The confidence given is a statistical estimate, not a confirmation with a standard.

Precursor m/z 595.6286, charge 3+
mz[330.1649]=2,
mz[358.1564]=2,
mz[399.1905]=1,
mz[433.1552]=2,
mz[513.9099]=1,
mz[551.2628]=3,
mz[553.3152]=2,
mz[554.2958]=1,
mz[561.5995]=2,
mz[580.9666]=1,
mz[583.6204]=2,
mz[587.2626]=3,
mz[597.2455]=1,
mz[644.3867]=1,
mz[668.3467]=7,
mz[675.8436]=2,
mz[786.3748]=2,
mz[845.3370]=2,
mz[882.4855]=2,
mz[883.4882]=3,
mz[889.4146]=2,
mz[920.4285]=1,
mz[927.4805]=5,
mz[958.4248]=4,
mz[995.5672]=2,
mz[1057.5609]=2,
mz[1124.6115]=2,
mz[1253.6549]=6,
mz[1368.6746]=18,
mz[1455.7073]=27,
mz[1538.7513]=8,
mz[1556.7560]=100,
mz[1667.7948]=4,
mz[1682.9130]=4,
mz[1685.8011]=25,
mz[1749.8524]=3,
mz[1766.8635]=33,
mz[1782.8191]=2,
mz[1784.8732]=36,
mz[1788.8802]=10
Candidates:
1. VETSDEEIK[+86.0368]DLHQR (prob. 90%)
PTMs: hydroxyisobutyrylation on K9; Chemical formula: C74H121N21O30; Calculated mass: 1783.8588 Da; Mass error: +2.9 ppm; Backbone bonds with an ion: 10 of 13; Organism: Mus musculus; Residues whose order the peaks leave open: L11-R14
Labelled peaks: b3 330.16 | b4-H2O 399.19 | int(ETSD) 433.16 | y4 553.32 | y8-NH3 2+ 554.30 | y5 668.35 | y10-H2O 2+ 675.84 | y6 882.49 | y7 995.57 | y8 1124.61 | y9 1253.65 | y10 1368.67 | y11 1455.71 | y12-H2O 1538.75 | y12 1556.76 | y13-H2O 1667.79 | y13 1685.80 | parent 1784.87

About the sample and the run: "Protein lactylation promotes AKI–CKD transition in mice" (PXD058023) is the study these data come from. Sample species: Mus musculus. Recorded for this sample: material: kidney. Digestion: trypsin. Data were collected on timsTOF Pro. Charge deconvolution was applied to those fragments whose charge was readable.